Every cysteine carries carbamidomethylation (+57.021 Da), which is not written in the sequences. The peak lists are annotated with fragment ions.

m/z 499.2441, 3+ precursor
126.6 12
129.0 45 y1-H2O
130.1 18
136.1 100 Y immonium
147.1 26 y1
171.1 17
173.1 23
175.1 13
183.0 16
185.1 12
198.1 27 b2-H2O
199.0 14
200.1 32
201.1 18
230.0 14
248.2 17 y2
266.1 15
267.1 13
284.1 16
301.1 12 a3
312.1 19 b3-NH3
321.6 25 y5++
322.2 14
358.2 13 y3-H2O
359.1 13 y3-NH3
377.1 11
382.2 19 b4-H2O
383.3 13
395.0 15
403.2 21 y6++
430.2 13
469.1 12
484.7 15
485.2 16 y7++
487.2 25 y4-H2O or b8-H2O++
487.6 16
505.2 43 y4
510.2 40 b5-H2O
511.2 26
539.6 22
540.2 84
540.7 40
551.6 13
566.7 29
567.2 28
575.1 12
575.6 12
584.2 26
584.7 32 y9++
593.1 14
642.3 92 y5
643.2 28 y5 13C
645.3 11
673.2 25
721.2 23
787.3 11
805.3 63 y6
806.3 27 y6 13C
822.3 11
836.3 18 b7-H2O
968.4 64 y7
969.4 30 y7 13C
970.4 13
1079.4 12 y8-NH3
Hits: {"QSIAQYYHEQTK": "firm"}
Mods: none
Intensity explained: 53%
From protein: Nitroreductase domain-containing protein (Tery_4337, Q10WP5)
Position in protein: 24-35

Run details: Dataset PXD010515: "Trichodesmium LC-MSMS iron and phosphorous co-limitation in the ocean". Sample species: Trichodesmium erythraeum IMS101. Experimental condition: strain: IMS101. The peptides result from digestion with trypsin. The instrument used was Orbitrap Fusion. Expect fragment mass errors of up to 0.5 m/z.